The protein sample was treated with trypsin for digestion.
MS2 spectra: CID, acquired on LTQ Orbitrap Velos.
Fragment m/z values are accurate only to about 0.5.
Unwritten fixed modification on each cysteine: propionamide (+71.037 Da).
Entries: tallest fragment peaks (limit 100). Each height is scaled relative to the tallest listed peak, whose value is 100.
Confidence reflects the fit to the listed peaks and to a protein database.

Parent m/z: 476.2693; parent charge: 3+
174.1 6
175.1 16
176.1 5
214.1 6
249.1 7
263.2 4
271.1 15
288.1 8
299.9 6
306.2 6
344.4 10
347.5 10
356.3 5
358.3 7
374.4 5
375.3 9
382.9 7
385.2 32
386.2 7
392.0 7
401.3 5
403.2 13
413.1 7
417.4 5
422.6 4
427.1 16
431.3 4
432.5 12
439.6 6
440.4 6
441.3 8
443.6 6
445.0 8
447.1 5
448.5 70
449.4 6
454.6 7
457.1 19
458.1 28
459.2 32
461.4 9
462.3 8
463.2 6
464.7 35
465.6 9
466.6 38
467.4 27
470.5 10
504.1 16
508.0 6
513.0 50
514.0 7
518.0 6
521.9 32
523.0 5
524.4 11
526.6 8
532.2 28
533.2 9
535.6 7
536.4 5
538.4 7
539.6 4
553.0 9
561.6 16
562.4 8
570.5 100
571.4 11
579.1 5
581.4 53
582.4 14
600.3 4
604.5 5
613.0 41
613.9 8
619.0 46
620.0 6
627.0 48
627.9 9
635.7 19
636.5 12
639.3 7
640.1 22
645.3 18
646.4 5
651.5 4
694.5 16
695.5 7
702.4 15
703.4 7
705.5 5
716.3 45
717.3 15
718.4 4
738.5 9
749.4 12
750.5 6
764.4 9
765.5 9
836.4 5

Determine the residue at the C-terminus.
Arginine [R].

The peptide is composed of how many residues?
It has 12 residues.

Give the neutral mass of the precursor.
Neutral mass = 3 × (m/z − 1.00728) = 1425.786 Da.

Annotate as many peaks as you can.
175.1: y1 | 385.2: y3 | 356.3: y6(2+) | 448.5: y8(2+) | 513.0: y9(2+) | 403.2: b3 | 532.2: b4 | 645.3: b5 | 716.3: b6 | 521.9: b9(2+) | 627.0: b11(2+) | 524.4: y4-17 | 581.4: y5-17 | 694.5: y6-17 | 570.5: y10(2+) or b10(2+) | 470.5: prec-18(3+) | 386.2: y3+i | 533.2: b4+i | 582.4: y5-17+i | 646.4: b5+i | 695.5: y6-17+i | 717.3: b6+i

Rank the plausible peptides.
MRDELALGRPLR
Estimated probability: 0.99

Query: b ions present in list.
b3, b4, b5, b6, b9 and b11.